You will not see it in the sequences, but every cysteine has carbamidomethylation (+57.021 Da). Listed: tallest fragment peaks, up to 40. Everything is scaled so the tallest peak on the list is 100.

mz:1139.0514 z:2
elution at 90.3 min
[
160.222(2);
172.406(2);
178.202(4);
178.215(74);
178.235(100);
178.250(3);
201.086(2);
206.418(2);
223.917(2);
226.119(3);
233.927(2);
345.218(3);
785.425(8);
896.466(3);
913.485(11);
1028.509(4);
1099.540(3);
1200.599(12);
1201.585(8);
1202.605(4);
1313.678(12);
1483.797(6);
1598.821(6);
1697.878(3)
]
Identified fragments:
1200.599	y(11)
1313.678	y(12)
913.485	y(8)
785.425	y(7)
1483.797	y(14)
1598.821	y(15)
1028.509	y(9)
1099.540	y(10)
1697.878	y(16)
896.466	y(8)-NH3
345.218	y(3)
Match: TYDAEVDGLITADQPQTNLGR
Match confidence: 99%
PTMs: none; Chemical formula: C96H153N27O37; Calculated monoisotopic mass: 2276.0921 Da; Precursor mass error: -1.7 ppm; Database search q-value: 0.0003; Organism: Arabidopsis thaliana; Residues the ladder does not order: T1-E5, G8-L9, P15-N18, L19-R21

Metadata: Source organism: Arabidopsis thaliana. Conditions of this sample: strain: Col-0; method: IP-MS, 140 min gradient, Orbitrap. The protease used was trypsin. Fragmented using HCD.